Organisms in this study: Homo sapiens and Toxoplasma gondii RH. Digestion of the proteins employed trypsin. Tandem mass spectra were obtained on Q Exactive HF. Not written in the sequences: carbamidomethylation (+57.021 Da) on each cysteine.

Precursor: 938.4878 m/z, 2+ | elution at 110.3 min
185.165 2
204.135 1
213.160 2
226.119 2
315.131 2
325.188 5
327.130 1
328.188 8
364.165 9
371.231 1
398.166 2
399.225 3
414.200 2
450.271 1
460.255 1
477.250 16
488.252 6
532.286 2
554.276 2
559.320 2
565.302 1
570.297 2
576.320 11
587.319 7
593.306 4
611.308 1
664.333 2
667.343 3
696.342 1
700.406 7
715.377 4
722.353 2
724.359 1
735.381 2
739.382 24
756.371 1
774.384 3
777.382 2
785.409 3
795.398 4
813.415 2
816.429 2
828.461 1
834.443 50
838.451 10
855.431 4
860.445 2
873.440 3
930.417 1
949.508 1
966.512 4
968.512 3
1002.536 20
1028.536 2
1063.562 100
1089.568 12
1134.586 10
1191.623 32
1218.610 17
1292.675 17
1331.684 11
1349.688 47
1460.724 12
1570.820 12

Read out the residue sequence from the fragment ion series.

Precursor m/z 938.4878, charge 2+, neutral mass 1874.961 Da.

Reading the y ions from the C-terminus, with water plus a proton (19.018) as the start:
y2 204.135: +185.117 = a gap that may be G + K (this step gives no order)
y3 364.165: +160.030 = C(+57.02)
y4 477.250: +113.085 = L/I
y5 576.320: +99.070 = V
y6 739.382: +163.062 = Y
y7 838.451: +99.069 = V
y8 966.512: +128.061 = Q
y9 1063.562: +97.050 = P
y? 1191.623: +128.061 = a gap that may be Q, or A + G (this step gives no order)
y? 1292.675: +101.052 = T
y? 1349.688: +57.013 = G
Last y -> MH+ (whole peptide): 526.28 = an open gap

From a start of one proton (1.007), the b ions read from the N-terminal end:
b2 213.160: +212.153 = a gap that may be L/I + V (this step gives no order)
b3 328.188: +115.028 = D
b4 399.225: +71.037 = A
b? 813.415: +414.190 = an open gap

Given the precursor mass, the b ion at 399.225 and the y ion at 1349.688 break bonds that are 128.06 apart: Q

From these steps alone: [212.153 Da]DAQGT[128.061 Da]PQVYVLC[185.117 Da]. Mass does not tell L from I, so L stands for either.

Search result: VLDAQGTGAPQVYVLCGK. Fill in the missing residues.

VL weighs 212.152, for the gap of 212.153.
GA weighs 128.059, for the gap of 128.061.
GK weighs 185.116, for the gap of 185.117.
Calculated mass 1874.956 Da; observed 1874.961 Da.

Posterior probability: 0.99
Fragment assignments: 185.165 is a2, 204.135 is y2, 213.160 is b2, 226.119 is PQ internal, 315.131 is DAQ internal, 325.188 is PQV internal, 328.188 is b3, 364.165 is y3, 371.231 is a4, 399.225 is b4, 477.250 is y4, 488.252 is PQVY internal, 532.286 is y9²⁺, 576.320 is y5, 587.319 is PQVYV internal, 667.343 is b7-H2O, 700.406 is PQVYVL internal, 722.353 is y6-NH3, 724.359 is b8-H2O, 739.382 is y6, 795.398 is b9-H2O, 813.415 is b9, 838.451 is y7, 966.512 is y8, 1063.562 is y9, 1191.623 is y11, 1292.675 is y12, 1331.684 is y13-H2O, 1349.688 is y13, 1460.724 is y14-NH3